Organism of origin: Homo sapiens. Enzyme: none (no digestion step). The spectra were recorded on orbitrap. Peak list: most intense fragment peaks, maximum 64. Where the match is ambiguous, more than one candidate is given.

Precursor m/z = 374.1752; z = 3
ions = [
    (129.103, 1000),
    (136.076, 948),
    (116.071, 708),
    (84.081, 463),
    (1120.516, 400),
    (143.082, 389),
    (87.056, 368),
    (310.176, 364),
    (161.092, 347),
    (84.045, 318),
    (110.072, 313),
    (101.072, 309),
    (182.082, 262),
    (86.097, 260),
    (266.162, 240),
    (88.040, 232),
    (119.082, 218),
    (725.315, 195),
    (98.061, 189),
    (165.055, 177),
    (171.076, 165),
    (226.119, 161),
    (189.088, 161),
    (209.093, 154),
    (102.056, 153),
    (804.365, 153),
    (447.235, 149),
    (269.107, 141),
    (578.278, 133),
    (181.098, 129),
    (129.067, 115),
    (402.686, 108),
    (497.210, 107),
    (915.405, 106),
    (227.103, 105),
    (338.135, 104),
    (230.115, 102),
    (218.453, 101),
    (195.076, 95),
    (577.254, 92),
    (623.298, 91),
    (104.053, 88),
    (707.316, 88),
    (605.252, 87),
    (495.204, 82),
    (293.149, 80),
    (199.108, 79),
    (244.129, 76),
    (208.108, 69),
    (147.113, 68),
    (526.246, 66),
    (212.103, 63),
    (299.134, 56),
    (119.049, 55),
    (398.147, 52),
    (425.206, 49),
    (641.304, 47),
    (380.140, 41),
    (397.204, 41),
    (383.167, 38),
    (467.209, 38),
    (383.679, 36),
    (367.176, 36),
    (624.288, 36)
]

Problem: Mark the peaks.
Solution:
182.082 → y1
310.176 → y2
447.235 → y3
578.278 → y4
707.316 → y5
804.365 → y6
402.686 → y6++
189.088 → b2
293.149 → y2-NH3
915.405 → y7-NH3
171.076 → b2-H2O
299.134 → b3-H2O
161.092 → a2
1120.516 → precursor
380.140 → int. EMH-H2O
397.204 → int. MHK
398.147 → int. EMH
495.204 → int. PEMH
526.246 → int. EMHK
623.298 → int. PEMHK
84.045 → imm E-H2O
84.081 → imm K-NH3
101.072 → imm Q
102.056 → imm E
104.053 → imm M
110.072 → imm H
136.076 → imm Y

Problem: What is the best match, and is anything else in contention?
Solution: STQPEMHKY
Estimated confidence: 99%
Alternatives: none found

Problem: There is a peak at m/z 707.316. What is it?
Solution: The ion observed at m/z 707.316 is y5. It represents the last 5 residues (EMHKY), charge 1+.

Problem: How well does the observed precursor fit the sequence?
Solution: The calculated value is m/z 374.1746, and the resulting error is +1.7 ppm.

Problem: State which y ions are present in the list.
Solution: y1, y2, y3, y4, y5 and y6.